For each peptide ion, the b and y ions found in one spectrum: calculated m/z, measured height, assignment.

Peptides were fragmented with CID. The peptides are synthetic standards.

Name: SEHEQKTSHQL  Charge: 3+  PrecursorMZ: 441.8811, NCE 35
132.10/3 <y1>
199.11/2 <y3 2+>
217.08/13 <b2>
242.10/18 <b4 2+>
260.16/8 <y2>
293.15/5 <y5 2+>
354.14/9 <b3>
357.20/3 <y6 2+>
370.17/37 <b6 2+>
397.22/9 <y3>
420.70/25 <b7 2+>
421.23/37 <y7 2+>
483.18/24 <b4>
484.25/13 <y4>
485.75/7 <y8 2+>
532.74/70 <b9 2+>
554.28/100 <y9 2+>
585.30/16 <y5>
596.77/22 <b10 2+>
611.24/7 <b5>
618.80/6 <y10 2+>
713.39/1 <y6>
739.34/5 <b6>
841.45/1 <y7>
927.42/1 <b8>
970.50/1 <y8>

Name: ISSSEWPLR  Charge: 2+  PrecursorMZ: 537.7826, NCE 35
175.12/4 <y1>
201.12/26 <b2>
286.17/15 <y4 2+>
288.16/4 <b3>
288.20/4 <y2>
350.69/1 <y5 2+>
375.19/3 <b4>
385.26/77 <y3>
394.21/1 <y6 2+>
437.72/20 <y7 2+>
481.24/7 <y8 2+>
504.23/32 <b5>
571.34/100 <y4>
690.31/26 <b6>
700.38/23 <y5>
787.36/25 <b7>
787.41/25 <y6>
874.44/99 <y7>
900.45/8 <b8>
961.47/28 <y8>

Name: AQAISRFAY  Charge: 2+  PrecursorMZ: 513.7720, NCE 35
182.08/53 <y1>
200.10/38 <b2>
253.12/9 <y2>
271.14/38 <b3>
314.18/3 <b6 2+>
322.16/1 <y5 2+>
384.22/16 <b4>
387.72/4 <b7 2+>
400.19/19 <y3>
414.22/29 <y7 2+>
423.24/93 <b8 2+>
471.26/7 <b5>
478.25/11 <y8 2+>
556.29/15 <y4>
627.36/15 <b6>
643.32/59 <y5>
756.40/47 <y6>
774.43/13 <b7>
827.44/100 <y7>
845.46/70 <b8>
955.50/1 <y8>

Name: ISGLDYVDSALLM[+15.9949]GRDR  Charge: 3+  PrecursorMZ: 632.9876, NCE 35
201.12/4 <b2>
223.63/1 <y3 2+>
252.14/1 <y4 2+>
258.14/2 <b3>
290.15/1 <y2>
371.23/2 <b4>
382.20/1 <y6 2+>
438.74/1 <y7 2+>
446.25/1 <y3>
474.26/1 <y8 2+>
486.26/3 <b5>
503.27/1 <y4>
517.77/3 <y9 2+>
575.29/4 <y10 2+>
624.82/5 <y11 2+>
649.32/1 <b6>
650.30/1 <y5>
706.35/14 <y12 2+>
748.39/1 <b7>
763.87/40 <y13 2+>
804.41/1 <b15 2+>
820.41/7 <y14 2+>
848.92/100 <y15 2+>
861.92/2 <b16 2+>
863.41/1 <b8>
876.47/1 <y7>
892.44/63 <y16 2+>
950.45/1 <b9>
1021.48/1 <b10>
1034.54/1 <y9>
1134.57/1 <b11>
1149.57/1 <y10>
1248.64/1 <y11>

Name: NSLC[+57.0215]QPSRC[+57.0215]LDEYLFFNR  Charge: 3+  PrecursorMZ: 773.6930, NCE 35
289.16/7 <y2>
292.15/1 <y4 2+>
315.17/6 <b3>
430.23/2 <y6 2+>
436.23/31 <y3>
472.22/3 <b8 2+>
475.20/3 <b4>
494.75/2 <y7 2+>
552.24/5 <b9 2+>
552.26/5 <y8 2+>
583.30/88 <y4>
603.26/9 <b5>
608.78/5 <b10 2+>
608.80/5 <y9 2+>
666.30/27 <b11 2+>
688.82/9 <y10 2+>
696.38/44 <y5>
700.31/8 <b6>
730.82/29 <b12 2+>
766.87/5 <y11 2+>
787.34/4 <b7>
810.39/4 <y12 2+>
812.35/64 <b13 2+>
858.91/100 <y13 2+>
859.45/100 <y6>
868.89/71 <b14 2+>
922.94/27 <y14 2+>
942.42/48 <b15 2+>
943.44/8 <b8>
988.49/18 <y7>
1002.96/77 <y15 2+>
1015.96/19 <b16 2+>
1059.50/28 <y16 2+>
1072.98/6 <b17 2+>
1103.01/4 <y17 2+>
1103.47/18 <b9>
1103.52/18 <y8>
1216.56/5 <b10>
1216.60/5 <y9>
1331.58/1 <b11>
1376.63/2 <y10>
1460.63/2 <b12>
1623.69/1 <b13>

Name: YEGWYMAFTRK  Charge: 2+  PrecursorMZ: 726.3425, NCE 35
293.11/16 <b2>
303.21/3 <y2>
311.69/2 <y5 2+>
350.13/14 <b3>
377.21/2 <y6 2+>
404.26/9 <y3>
458.74/4 <y7 2+>
536.21/12 <b4>
551.33/36 <y4>
551.78/36 <y8 2+>
580.29/100 <y9 2+>
622.37/44 <y5>
644.81/23 <y10 2+>
653.29/10 <b10 2+>
699.28/20 <b5>
753.41/50 <y6>
830.32/4 <b6>
901.35/4 <b7>
916.47/96 <y7>
1048.42/4 <b8>
1102.55/8 <y8>
1149.47/1 <b9>
1159.57/30 <y9>
1288.61/2 <y10>
1305.57/7 <b10>

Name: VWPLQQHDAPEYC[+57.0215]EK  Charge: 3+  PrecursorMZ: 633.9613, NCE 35
276.16/1 <y2>
286.15/9 <b2>
300.13/1 <y4 2+>
383.21/1 <b3>
413.18/1 <y6 2+>
436.19/1 <y3>
445.24/1 <b7 2+>
448.69/1 <y7 2+>
496.29/1 <b4>
502.75/1 <b8 2+>
506.21/1 <y8 2+>
574.74/1 <y9 2+>
586.80/1 <b10 2+>
599.25/1 <y4>
624.35/2 <b5>
651.32/1 <b11 2+>
702.80/1 <y11 2+>
728.29/1 <y5>
732.85/1 <b12 2+>
752.41/1 <b6>
759.34/1 <y12 2+>
807.86/100 <y13 2+>
812.86/1 <b13 2+>
825.34/1 <y6>
877.39/1 <b14 2+>
889.47/1 <b7>
896.38/1 <y7>
900.90/1 <y14 2+>
1004.49/1 <b8>
1011.41/1 <y8>
1075.53/1 <b9>
1148.47/1 <y9>
1276.53/1 <y10>

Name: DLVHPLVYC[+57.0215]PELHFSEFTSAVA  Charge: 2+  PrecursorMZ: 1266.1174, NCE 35
448.24/1 <y5>
465.25/14 <b4>
562.30/1 <b5>
595.31/1 <y6>
604.80/1 <y11 2+>
662.32/1 <b11 2+>
669.32/1 <y12 2+>
675.38/5 <b6>
724.35/1 <y7>
774.45/15 <b7>
787.40/6 <b13 2+>
811.38/1 <y8>
860.93/8 <b14 2+>
879.40/3 <y15 2+>
904.45/3 <b15 2+>
937.51/12 <b8>
958.45/1 <y9>
968.97/10 <b16 2+>
985.47/3 <y17 2+>
1034.00/4 <y18 2+>
1042.50/38 <b17 2+>
1093.02/36 <b18 2+>
1095.51/11 <y10>
1097.54/19 <b9>
1102.53/10 <y19 2+>
1152.06/1 <y20 2+>
1172.06/100 <b20 2+>
1194.60/1 <b10>
1208.59/19 <y11>
1208.60/19 <y21 2+>
1323.64/10 <b11>
1337.64/1 <y12>
1434.69/9 <y13>
1436.72/18 <b12>
1573.78/13 <b13>
1594.72/6 <y14>
1720.85/11 <b14>
1757.78/11 <y15>
1807.88/3 <b15>
1856.85/3 <y16>
1936.93/3 <b16>
1969.94/1 <y17>

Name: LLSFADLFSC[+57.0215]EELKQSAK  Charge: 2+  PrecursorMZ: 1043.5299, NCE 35
305.18/3 <y3>
314.21/2 <b3>
433.24/12 <y4>
461.28/1 <b4>
532.31/3 <b5>
546.77/1 <y9 2+>
561.34/11 <y5>
590.29/2 <y10 2+>
647.34/11 <b6>
674.42/16 <y6>
720.36/8 <y12 2+>
760.42/7 <b7>
777.88/8 <y13 2+>
803.46/14 <y7>
813.40/12 <y14 2+>
827.41/1 <b14 2+>
886.93/23 <y15 2+>
891.44/2 <b15 2+>
907.49/9 <b8>
930.45/61 <y16 2+>
932.50/11 <y8>
970.48/6 <b17 2+>
986.99/6 <y17 2+>
994.52/8 <b9>
1092.54/26 <y9>
1154.56/2 <b10>
1179.57/100 <y10>
1283.60/2 <b11>
1326.64/80 <y11>
1412.64/5 <b12>
1439.72/42 <y12>
1525.72/6 <b13>
1554.75/28 <y13>
1625.78/13 <y14>
1653.82/3 <b14>
1772.85/2 <y15>
1781.88/9 <b15>
1859.88/3 <y16>
1868.91/4 <b16>
1939.95/4 <b17>

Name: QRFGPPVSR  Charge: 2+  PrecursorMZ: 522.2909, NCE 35
175.12/33 <y1>
245.13/10 <b4 2+>
262.15/9 <y2>
278.17/10 <y5 2+>
285.17/18 <b2>
342.18/13 <b6 2+>
361.22/5 <y3>
380.21/4 <y7 2+>
432.24/5 <b3>
435.24/7 <b8 2+>
458.26/100 <y8 2+>
458.27/100 <y4>
489.26/14 <b4>
555.32/21 <y5>
586.31/5 <b5>
612.35/34 <y6>
683.36/2 <b6>
759.41/61 <y7>
782.43/18 <b7>
869.46/27 <b8>
915.52/3 <y8>

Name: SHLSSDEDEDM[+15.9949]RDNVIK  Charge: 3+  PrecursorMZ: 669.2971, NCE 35
180.14/1 <y3 2+>
213.11/1 <b4 2+>
225.10/13 <b2>
237.16/1 <y4 2+>
260.20/1 <y2>
314.14/1 <b6 2+>
338.18/12 <b3>
359.27/1 <y3>
378.66/1 <b7 2+>
425.21/2 <b4>
436.18/1 <b8 2+>
446.24/10 <y7 2+>
473.31/4 <y4>
503.75/2 <y8 2+>
512.25/1 <b5>
558.21/2 <b10 2+>
568.27/11 <y9 2+>
588.34/2 <y5>
625.79/10 <y10 2+>
627.27/6 <b6>
690.31/8 <y11 2+>
709.78/1 <b12 2+>
744.44/1 <y6>
747.82/4 <y12 2+>
756.32/2 <b7>
767.29/7 <b13 2+>
791.34/9 <y13 2+>
824.31/5 <b14 2+>
834.85/59 <y14 2+>
871.34/5 <b8>
873.85/15 <b15 2+>
891.40/100 <y15 2+>
891.47/100 <y7>
930.39/9 <b16 2+>
959.93/1 <y16 2+>
1000.39/1 <b9>
1006.50/1 <y8>
1115.41/4 <b10>
1135.54/1 <y9>
1250.57/1 <y10>
1262.45/1 <b11>
1418.55/1 <b12>

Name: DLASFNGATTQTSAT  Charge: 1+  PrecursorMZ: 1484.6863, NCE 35
507.24/1 <y5>
534.26/1 <b5>
608.29/2 <y6>
648.30/1 <b6>
705.32/3 <b7>
709.34/9 <y7>
776.36/14 <b8>
780.37/3 <y8>
837.39/15 <y9>
877.41/17 <b9>
951.44/20 <y10>
978.45/19 <b10>
1098.51/15 <y11>
1106.51/39 <b11>
1185.54/38 <y12>
1207.56/53 <b12>
1256.58/23 <y13>
1294.59/39 <b13>
1365.63/100 <b14>
1369.66/3 <y14>

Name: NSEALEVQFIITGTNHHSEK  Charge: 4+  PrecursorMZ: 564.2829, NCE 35
182.10/1 <y3 2+>
202.08/5 <b2>
213.11/1 <y5 3+>
251.12/1 <y6 3+>
276.16/1 <y2>
319.16/1 <y5 2+>
331.12/4 <b3>
337.49/1 <y9 3+>
363.19/4 <y3>
375.19/3 <y10 3+>
376.18/1 <y6 2+>
402.16/5 <b4>
412.88/4 <y11 3+>
426.70/2 <y7 2+>
455.21/19 <y8 2+>
461.91/16 <y12 3+>
500.25/4 <y4>
504.59/16 <y13 3+>
505.74/18 <y9 2+>
515.25/9 <b5>
537.61/16 <y14 3+>
580.63/3 <y15 3+>
618.82/43 <y11 2+>
631.31/2 <b17 3+>
637.31/4 <y5>
642.00/25 <y17 3+>
644.29/22 <b6>
685.02/15 <y18 3+>
692.35/100 <y12 2+>
703.34/3 <b19 3+>
714.03/10 <y19 3+>
743.36/6 <b7>
751.35/2 <y6>
756.38/37 <y13 2+>
805.92/13 <y14 2+>
852.40/1 <y7>
870.44/9 <y15 2+>
871.42/11 <b8>
877.94/1 <b16 2+>
909.42/2 <y8>
926.98/2 <y16 2+>
962.50/1 <y17 2+>
989.98/1 <b18 2+>
1010.47/1 <y9>
1018.48/5 <b9>
1131.57/1 <b10>